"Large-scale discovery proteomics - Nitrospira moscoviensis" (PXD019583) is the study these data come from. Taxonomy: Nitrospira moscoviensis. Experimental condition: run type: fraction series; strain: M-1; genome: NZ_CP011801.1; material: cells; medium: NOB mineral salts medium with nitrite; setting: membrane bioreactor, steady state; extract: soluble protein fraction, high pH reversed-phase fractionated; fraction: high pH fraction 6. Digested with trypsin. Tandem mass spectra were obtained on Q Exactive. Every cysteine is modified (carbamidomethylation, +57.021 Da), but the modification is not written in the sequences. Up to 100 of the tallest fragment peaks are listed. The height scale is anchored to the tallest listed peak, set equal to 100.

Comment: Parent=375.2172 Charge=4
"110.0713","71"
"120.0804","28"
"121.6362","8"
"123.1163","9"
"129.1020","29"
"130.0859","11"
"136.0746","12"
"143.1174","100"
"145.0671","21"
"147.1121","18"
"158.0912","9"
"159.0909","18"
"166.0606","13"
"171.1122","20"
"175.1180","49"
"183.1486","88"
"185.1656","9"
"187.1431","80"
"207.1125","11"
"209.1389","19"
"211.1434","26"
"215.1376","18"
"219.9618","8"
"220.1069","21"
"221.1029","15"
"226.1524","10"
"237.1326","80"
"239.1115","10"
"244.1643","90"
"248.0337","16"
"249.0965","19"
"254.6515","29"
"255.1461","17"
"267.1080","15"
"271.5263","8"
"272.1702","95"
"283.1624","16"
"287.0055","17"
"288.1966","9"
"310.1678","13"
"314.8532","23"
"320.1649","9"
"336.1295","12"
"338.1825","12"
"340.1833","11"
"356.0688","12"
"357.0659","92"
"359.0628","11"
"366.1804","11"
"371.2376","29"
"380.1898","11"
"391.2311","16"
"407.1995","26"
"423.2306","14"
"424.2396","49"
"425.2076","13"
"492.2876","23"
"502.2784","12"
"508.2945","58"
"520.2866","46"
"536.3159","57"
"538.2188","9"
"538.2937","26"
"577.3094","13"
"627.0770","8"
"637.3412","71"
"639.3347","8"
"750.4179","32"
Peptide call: VHTSLLPLEHVPR, probability 0.99
Mods: none
Calculated monoisotopic mass: 1496.8463 Da
Intensity explained: 51%
Source protein: Mercuric reductase (merA, A0A0K2GIB4)
Position in protein: 457-469
Order not shown by the fragments: V1-H2
Fragment matches: immonium H = 110.0713; y1-NH3 = 158.0912; y1 = 175.1180; internal LP-CO = 183.1486; a2 = 209.1389; internal LP = 211.1434; internal HT-H2O = 221.1029; b2 = 237.1326; internal HT = 239.1115; internal EH-H2O = 249.0965; y4(2+) = 254.6515; y2-NH3 = 255.1461; internal EH = 267.1080; y2 = 272.1702; y7(3+) = 283.1624; y5-H2O(2+) = 310.1678; b3 = 338.1825; internal PLE = 340.1833; y3 = 371.2376; internal LEH = 380.1898; b4-H2O = 407.1995; y7(2+) = 424.2396; b4 = 425.2076; y4 = 508.2945; b5-H2O = 520.2866; b5 = 538.2937; y5 = 637.3412; y6 = 750.4179